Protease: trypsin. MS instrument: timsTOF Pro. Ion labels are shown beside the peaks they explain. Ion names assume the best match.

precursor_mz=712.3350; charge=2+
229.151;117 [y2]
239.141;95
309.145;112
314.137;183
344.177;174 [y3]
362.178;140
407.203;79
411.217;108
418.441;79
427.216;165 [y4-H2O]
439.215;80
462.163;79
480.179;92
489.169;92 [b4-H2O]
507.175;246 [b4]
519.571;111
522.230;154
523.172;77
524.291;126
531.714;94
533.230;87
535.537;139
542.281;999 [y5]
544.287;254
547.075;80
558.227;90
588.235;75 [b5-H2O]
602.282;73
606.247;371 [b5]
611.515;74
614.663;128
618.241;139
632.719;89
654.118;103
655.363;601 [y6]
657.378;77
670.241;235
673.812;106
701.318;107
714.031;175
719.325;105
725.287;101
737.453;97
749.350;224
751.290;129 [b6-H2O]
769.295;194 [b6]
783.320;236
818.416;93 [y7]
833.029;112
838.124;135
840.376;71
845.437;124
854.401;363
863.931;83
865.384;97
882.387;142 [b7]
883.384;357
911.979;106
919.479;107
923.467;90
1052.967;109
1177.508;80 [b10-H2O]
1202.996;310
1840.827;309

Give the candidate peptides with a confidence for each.
EDDFVYLPTDPL, probability 0.99